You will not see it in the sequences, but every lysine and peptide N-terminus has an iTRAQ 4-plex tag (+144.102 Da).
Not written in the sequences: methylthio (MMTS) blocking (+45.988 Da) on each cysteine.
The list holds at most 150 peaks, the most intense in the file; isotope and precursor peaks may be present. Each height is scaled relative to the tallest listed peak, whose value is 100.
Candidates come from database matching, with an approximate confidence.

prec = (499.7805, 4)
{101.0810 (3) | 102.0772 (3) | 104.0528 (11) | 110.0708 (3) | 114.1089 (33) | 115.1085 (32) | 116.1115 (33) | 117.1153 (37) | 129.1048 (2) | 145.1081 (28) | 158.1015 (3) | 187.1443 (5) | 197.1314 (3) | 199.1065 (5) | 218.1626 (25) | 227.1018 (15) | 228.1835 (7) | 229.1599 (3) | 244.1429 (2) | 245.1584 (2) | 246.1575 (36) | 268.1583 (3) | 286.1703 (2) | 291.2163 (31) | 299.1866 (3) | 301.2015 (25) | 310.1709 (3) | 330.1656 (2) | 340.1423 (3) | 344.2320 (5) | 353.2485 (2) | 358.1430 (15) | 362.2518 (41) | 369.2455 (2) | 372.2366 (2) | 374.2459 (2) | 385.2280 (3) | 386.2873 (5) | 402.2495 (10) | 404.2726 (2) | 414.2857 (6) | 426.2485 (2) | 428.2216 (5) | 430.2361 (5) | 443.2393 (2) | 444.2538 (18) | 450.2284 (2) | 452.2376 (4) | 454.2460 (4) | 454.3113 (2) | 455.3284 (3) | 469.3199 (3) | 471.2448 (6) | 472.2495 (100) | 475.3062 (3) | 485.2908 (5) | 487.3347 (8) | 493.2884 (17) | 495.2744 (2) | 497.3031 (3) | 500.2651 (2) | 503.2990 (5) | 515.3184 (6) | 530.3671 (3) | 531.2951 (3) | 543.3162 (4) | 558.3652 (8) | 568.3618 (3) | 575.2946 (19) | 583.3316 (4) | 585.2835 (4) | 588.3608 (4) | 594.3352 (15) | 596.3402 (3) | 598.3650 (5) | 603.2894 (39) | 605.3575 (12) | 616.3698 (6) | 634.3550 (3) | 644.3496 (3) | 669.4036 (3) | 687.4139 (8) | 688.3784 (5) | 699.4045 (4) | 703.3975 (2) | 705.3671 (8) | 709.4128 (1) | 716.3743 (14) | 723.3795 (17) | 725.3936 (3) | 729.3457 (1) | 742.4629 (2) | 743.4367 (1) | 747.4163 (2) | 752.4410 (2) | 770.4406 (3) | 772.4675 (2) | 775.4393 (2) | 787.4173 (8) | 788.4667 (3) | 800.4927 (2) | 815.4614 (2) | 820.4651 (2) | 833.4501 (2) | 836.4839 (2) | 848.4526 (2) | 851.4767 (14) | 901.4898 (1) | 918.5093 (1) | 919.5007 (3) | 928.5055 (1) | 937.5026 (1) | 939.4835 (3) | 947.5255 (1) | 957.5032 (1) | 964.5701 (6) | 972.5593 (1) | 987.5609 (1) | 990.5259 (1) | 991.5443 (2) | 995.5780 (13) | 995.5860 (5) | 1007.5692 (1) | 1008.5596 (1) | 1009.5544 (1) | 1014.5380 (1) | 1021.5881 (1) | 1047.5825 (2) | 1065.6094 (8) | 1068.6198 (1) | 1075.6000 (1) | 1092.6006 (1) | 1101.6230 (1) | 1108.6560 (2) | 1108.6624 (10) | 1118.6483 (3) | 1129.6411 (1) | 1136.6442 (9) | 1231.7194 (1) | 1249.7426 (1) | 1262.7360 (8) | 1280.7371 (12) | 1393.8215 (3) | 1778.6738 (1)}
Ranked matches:
1) TPEMLATLKETMAK - near certain
Modifications: only the fixed ones
Theoretical neutral mass: 1995.1110 Da
Precursor error: -9.1 ppm
Matched intensity: 67%
Bond coverage: 12 of 13
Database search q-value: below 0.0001
Assignments:
- imm. M, 104.05
- tag reporter, 114.11
- tag reporter, 115.11
- tag reporter, 116.11
- tag reporter, 117.12
- cleaved tag, 145.11
- PE-CO internal, 199.11
- a1, 218.16
- PE internal, 227.10
- b1, 246.16
- y1, 291.22
- PEM internal, 358.14
- y2, 362.25
- LK internal, 386.29
- a3, 444.25
- b3-H2O, 454.25
- b3, 472.25
- TLK internal, 487.33
- y3, 493.29
- prec-H2O++++, 495.27
- a4, 575.29
- b4-H2O, 585.28
- y4, 594.34
- y8-H2O++, 596.34
- b4, 603.29
- y8++, 605.36
- a5, 688.38
- y5-H2O, 705.37
- b5, 716.37
- y5, 723.38
- b6, 787.42
- y6, 995.58
- y7, 1108.66
- y9-H2O, 1262.74
- y9, 1280.74
- y10, 1393.82

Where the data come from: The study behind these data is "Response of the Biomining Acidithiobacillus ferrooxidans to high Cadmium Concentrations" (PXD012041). This one is from Acidithiobacillus ferrooxidans ATCC 53993. The protease used was trypsin. MS used: TripleTOF 5600.